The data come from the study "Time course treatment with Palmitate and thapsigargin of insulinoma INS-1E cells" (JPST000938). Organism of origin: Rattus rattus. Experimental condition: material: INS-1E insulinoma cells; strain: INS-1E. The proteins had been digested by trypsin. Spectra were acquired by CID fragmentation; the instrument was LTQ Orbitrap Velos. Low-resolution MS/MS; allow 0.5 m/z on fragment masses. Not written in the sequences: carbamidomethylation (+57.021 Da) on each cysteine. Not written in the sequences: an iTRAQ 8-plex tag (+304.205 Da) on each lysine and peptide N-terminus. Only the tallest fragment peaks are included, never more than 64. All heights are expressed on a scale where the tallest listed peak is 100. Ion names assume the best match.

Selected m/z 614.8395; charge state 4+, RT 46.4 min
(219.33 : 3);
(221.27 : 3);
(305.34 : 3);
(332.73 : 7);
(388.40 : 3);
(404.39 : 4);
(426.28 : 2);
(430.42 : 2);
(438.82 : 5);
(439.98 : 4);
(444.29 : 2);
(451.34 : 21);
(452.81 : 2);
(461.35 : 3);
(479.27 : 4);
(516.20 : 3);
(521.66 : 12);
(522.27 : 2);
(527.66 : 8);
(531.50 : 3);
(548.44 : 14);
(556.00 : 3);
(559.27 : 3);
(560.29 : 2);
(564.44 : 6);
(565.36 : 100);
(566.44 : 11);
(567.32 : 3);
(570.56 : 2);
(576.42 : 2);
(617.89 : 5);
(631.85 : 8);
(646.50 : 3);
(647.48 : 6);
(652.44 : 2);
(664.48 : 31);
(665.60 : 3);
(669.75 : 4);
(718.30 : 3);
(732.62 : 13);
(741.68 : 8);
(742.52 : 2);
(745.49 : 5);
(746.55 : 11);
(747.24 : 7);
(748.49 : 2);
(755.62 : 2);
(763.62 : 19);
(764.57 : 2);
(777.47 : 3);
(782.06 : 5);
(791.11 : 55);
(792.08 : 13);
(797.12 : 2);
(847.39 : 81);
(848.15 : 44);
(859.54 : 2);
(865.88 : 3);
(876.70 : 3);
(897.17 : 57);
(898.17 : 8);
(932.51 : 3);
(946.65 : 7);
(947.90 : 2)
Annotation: 451.34 y1 +K | 565.36 y2 +N | 664.48 y3 +V | 763.62 y4 +V | 876.70 y5 +I | 617.89 b8++ | 741.68 b10++ +CS | 791.11 b11++ +V | 847.39 b12++ +I | 897.17 b13++ +V | 946.65 b14++ +V | 548.44 y2-NH3 | 647.48 y3-NH3 | 746.55 y4-NH3 | 732.62 b10-H2O++ | 566.44 y2 13C | 665.60 y3 13C | 764.57 y4 13C
Hits:
* FDAERPVDCSVIVVNK - 0.99
Mods: only the fixed ones; Molecular formula: C94[13C]14H178N28[15N]2O32S; Monoisotopic mass: 2455.3355 Da; Intensity explained: 67%; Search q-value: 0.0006; Residues whose order the peaks leave open: F1-D8, C9-S10